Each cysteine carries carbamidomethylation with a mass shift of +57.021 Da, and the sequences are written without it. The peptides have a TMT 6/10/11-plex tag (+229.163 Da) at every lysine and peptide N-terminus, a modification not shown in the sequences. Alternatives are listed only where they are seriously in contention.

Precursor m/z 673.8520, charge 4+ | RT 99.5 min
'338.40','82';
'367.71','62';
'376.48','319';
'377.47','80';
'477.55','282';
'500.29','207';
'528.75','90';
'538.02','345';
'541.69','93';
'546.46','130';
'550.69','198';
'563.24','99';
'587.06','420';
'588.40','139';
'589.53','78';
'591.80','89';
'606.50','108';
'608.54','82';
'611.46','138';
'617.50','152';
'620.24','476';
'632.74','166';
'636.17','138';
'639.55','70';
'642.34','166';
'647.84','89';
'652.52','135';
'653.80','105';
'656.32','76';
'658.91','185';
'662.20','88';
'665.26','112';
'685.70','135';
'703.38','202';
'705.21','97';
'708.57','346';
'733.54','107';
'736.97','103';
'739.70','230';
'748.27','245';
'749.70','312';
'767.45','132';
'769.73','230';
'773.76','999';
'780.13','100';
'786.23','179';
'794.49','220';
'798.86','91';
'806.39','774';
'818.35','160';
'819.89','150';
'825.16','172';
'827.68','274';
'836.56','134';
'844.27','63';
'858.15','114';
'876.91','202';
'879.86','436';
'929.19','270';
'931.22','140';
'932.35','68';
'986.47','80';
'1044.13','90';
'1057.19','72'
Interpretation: KFM(+15.99)QDPM(+15.99)EIFVDDETK - near certain, 99%
Chemical formula: C111[13C]12H193N22[15N]3O37S2 | Calculated monoisotopic mass: 2691.3744 Da | Precursor error: +1.7 ppm | Explained intensity: 26% | Cleavages seen: 10 of 15 | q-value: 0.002 | Species: Homo sapiens | Order taken from the database: K1-F2, M3-D5, M7-E8
Peaks accounted for: 806.39 b9++ | 879.86 b10++ | 376.48 y1 | 749.70 b8++ | 477.55 y2 | 929.19 b11++ | 611.46 b6++ | 836.56 y5 | 606.50 y3 | 563.24 b5++ | 1044.13 b13++ | 377.47 y1 13C | 367.71 b2++

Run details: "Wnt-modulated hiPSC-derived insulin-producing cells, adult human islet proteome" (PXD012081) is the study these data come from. Sample species: Homo sapiens. The sample: run type: fraction series; material: hiPSC-derived pancreatic endocrine cells and adult pancreatic islets (mixed in TMT pool); extract: basic pH reversed-phase peptide fraction. The sample was digested using trypsin. Instrument: Orbitrap Fusion, CID. Fragment tolerance: 0.5 m/z.